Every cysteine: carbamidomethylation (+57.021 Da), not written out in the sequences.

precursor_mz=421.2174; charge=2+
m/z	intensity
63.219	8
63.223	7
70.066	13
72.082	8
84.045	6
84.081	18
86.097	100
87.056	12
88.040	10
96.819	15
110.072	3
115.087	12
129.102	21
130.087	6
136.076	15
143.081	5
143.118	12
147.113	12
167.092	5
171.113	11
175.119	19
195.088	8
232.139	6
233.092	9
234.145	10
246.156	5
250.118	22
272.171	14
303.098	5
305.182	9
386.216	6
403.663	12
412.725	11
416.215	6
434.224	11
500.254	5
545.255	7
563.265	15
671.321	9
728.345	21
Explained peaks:
- 175.119: y(1)+ +R
- 272.171: y(2)+ +P
- 386.216: y(3)+ +N
- 500.254: y(4)+ +N
- 671.321: y(6)+ +GN
- 728.345: y(7)+ +G
- 171.113: b(2)+ +LG
- 143.118: a(2)+
- 70.066: imm(P)
- 86.097: imm(L/I)
- 87.056: imm(N)
Likeliest peptide: LGGNNNPR
Estimated confidence: 99%
Modified residues: none
Chemical formula: C33H56N14O12
Monoisotopic mass: 840.4202 Da
Share of listed intensity explained: 44%
Backbone bonds with an ion: 6 of 7
Observed mass: 840.420 Da
Termini: one end was not made by the enzyme

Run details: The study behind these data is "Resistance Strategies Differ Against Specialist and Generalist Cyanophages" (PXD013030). Recorded for this sample: organism: Synechococcus; treatment: uninfected. Protease used: trypsin. Recorded with HCD fragmentation (instrument: Q Exactive).